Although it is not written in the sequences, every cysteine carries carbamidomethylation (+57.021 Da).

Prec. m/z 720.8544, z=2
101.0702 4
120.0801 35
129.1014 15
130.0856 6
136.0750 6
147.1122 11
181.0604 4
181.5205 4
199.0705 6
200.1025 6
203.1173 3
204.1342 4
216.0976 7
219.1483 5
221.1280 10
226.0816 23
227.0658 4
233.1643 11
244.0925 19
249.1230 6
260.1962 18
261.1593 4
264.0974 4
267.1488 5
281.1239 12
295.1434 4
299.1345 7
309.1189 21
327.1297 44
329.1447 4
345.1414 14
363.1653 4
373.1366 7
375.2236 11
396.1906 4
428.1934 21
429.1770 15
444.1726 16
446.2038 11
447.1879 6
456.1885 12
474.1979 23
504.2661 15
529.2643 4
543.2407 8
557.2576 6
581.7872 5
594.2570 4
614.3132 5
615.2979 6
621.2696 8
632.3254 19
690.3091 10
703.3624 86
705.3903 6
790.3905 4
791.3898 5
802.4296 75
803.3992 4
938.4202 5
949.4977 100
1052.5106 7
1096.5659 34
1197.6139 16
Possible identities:
1) ENTFFVAQEDIK [very high, 99%]
Modified residues: none | Chemical formula: C65H97N15O22 | Theoretical neutral mass: 1439.6933 Da | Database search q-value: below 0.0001 | Source protein: K(+) efflux antiporter 2 (KIW84_033671, A0A9D4XWH9) | Location: 277-288 | Organism: Pisum sativum | Observed mass: 1439.694 Da
Explained peaks: 101.0702 is imm(Q); 120.0801 is imm(F); 129.1014 is y1-H2O; 130.0856 is y1-NH3; 147.1122 is y1; 200.1025 is internal AQ; 216.0976 is a2; 221.1280 is internal TF-CO; 226.0816 is b2-H2O; 227.0658 is b2-NH3; 244.0925 is b2; 249.1230 is internal TF; 260.1962 is y2; 267.1488 is internal FF-CO; 295.1434 is internal FF; 327.1297 is b3-H2O; 329.1447 is internal AQE; 345.1414 is b3; 363.1653 is internal NTF; 373.1366 is internal QED; 375.2236 is y3; 396.1906 is internal TFF; 444.1726 is internal AQED; 474.1979 is b4-H2O; 504.2661 is y4; 614.3132 is y5-H2O; 615.2979 is y5-NH3; 621.2696 is b5-H2O; 632.3254 is y5; 703.3624 is y6; 802.4296 is y7; 949.4977 is y8; 1096.5659 is y9; 1197.6139 is y10

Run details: The sample was prepared from Lathyrus oleraceus. Sample details: material: chloroplast membrane fraction; extract: sucrose gradient membrane fraction, in-gel tryptic digest. The peptides result from digestion with trypsin. Instrument | Orbitrap Eclipse.